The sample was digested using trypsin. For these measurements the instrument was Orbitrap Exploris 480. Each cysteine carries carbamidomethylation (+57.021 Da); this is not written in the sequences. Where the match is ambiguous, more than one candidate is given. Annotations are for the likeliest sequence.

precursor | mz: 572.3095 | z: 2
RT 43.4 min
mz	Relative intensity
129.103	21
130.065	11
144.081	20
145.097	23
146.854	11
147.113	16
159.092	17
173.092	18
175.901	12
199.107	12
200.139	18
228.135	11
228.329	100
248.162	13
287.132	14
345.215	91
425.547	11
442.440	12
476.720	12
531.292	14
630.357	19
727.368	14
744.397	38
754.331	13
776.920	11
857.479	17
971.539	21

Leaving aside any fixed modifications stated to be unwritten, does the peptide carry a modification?
Modifications to report: none.

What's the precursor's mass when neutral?
By the relation M = (m/z − 1.00728) × 2, M is 1142.604 Da.

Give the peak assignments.
a2 = 145.097 | b2 = 173.092 | b3 = 287.132 | y4 = 531.292 | y5 = 630.357 | y6-NH3 = 727.368 | y6 = 744.397 | y7 = 857.479 | y8 = 971.539

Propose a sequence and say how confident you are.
{"TANLNVEQVR": 0.99}

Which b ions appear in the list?
b2 and b3.

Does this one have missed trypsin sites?
No site was missed.

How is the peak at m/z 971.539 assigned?
What appears at m/z 971.539 is y8, namely the last 8 residues (NLNVEQVR), charge 1+.

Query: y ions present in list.
y4, y5, y6, y7 and y8.